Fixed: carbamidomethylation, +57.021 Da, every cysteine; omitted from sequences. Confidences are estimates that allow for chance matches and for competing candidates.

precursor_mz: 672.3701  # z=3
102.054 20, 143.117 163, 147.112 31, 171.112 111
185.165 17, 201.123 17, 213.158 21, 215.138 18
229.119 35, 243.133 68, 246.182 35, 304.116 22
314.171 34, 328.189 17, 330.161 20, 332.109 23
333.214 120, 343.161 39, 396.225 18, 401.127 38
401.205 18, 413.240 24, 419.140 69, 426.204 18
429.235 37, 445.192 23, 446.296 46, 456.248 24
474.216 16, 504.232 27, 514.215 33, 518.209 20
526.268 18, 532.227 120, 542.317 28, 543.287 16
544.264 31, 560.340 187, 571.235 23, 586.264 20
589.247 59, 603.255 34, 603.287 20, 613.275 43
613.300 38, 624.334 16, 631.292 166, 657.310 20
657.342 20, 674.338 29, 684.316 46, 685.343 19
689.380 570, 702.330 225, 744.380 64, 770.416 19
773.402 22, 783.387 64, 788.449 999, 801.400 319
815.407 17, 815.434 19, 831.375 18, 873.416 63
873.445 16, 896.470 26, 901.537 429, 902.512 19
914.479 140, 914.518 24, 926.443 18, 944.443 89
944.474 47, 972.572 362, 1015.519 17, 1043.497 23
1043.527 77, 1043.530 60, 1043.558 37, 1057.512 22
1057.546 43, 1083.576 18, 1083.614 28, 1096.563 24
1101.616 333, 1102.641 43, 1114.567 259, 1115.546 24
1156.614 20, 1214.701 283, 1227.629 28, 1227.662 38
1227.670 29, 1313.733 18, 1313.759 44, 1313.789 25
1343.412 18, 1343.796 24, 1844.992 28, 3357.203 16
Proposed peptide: AVSDTDLVIEAIVENLSVK
P(correct): 99%
Modifications: none | Calculated monoisotopic mass: 2014.0834 Da | Mass error: +2.5 ppm | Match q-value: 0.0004 | Order taken from the database: A1-V2, S3-T5
Fragment ions: 102.054 is Imm-E, 143.117 is a2, 147.112 is y1, 171.112 is b2, 185.165 is internal LV-CO, 201.123 is internal LS, 213.158 is internal LV, 215.138 is y4-NH3^2, 229.119 is internal DL, 243.133 is internal IE, 246.182 is y2, 304.116 is internal SDT, 314.171 is internal IEA, 328.189 is internal DLV, 332.109 is internal DTD, 333.214 is y3, 343.161 is internal VEN, 413.240 is internal VIEA, 419.140 is internal SDTD, 429.235 is internal TDLV, 445.192 is internal DTDL, 446.296 is y4, 456.248 is internal IVEN, 474.216 is b5, 560.340 is y5, 571.235 is b6-H2O, 589.247 is b6, 674.338 is a7, 684.316 is b7-H2O, 689.380 is y6, 702.330 is b7, 773.402 is a8, 783.387 is b8-H2O, 788.449 is y7, 801.400 is b8, 896.470 is b9-H2O, 901.537 is y8, 914.479 is b9, 972.572 is y9, 1043.527 is b10, 1083.614 is y10-H2O, 1096.563 is b11-H2O, 1101.616 is y10, 1114.567 is b11, 1214.701 is y11, 1227.662 is b12, 1313.759 is y12, 1844.992 is y17

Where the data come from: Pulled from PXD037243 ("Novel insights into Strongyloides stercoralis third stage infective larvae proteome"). The sample comes from Strongyloides stercoralis. Conditions of this sample: material: infective third-stage larvae (iL3); time: 3 days agar plate culture; extract: RapiGest SF in TEAB lysate, tryptic digest. Digested with trypsin. For these measurements the instrument was TripleTOF 5600.